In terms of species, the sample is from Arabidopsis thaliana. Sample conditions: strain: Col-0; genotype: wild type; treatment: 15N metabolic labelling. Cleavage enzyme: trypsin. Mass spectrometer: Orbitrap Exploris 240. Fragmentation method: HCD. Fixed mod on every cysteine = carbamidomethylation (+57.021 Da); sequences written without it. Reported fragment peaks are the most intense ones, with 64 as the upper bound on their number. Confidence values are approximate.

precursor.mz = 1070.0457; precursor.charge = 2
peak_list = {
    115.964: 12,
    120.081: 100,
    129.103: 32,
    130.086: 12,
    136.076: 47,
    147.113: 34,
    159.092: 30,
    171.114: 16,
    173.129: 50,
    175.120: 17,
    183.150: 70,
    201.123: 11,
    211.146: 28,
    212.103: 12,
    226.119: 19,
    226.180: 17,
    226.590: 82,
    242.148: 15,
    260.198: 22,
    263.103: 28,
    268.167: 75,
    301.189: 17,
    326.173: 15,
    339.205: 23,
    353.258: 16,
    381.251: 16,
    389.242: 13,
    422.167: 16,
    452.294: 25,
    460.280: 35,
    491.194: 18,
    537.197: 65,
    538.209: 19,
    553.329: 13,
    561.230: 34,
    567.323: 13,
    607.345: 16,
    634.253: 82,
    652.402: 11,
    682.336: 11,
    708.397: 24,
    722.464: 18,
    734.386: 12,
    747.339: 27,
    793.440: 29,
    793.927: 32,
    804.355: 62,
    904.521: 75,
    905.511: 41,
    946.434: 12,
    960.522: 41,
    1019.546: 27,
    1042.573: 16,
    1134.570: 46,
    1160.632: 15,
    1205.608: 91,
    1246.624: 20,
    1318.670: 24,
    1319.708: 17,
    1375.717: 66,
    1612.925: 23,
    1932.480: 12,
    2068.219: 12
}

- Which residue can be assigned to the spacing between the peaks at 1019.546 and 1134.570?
  Taking the difference yields 115.024, in agreement with aspartate (D), residue mass 115.027.

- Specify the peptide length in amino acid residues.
  19 residues.

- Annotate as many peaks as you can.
  147.113 (y1+ +K) | 260.198 (y2+ +L) | 389.242 (y3+ +E) | 460.280 (y4+ +A) | 607.345 (y5+ +F) | 708.397 (y6+ +T) | 904.521 (y8+ +PV) | 1019.546 (y9+ +D) | 1134.570 (y10+ +D) | 1205.608 (y11+ +A) | 1375.717 (y13+ +GL) | 793.440 (y15++ +PL) | 129.103 (y1-H2O+) | 130.086 (y1-NH3+) | 422.167 (b3-NH3+) | 537.197 (b4-NH3+) | 634.253 (b5-NH3+) | 747.339 (b6-NH3+) | 804.355 (b7-NH3+) | 171.114 (LG internal) | 173.129 (VT-CO internal) | 183.150 (PL-CO internal) | 201.123 (VT internal) | 211.146 (PL internal) | 263.103 (FD internal) | 268.167 (PLG internal) | 326.173 (DPL internal) | 381.251 (PLGL internal) | 120.081 (immonium F) | 136.076 (immonium Y)

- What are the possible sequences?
  QYFDPLGLADDPVTFAELK - 99%

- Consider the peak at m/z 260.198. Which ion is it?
  That peak, m/z 260.198, is y2+: the last 2 residues (LK), charge 1+.

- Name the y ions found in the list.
  y1, y2, y3, y4, y5, y6, y8, y9, y10, y11, y13 and y15.

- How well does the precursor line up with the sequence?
  The error is +9.2 ppm, given a calculated m/z of 1070.0359.

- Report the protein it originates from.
  Chlorophyll a-b binding protein 3, chloroplastic (LHCB3, Q9S7M0), residues 192 to 210.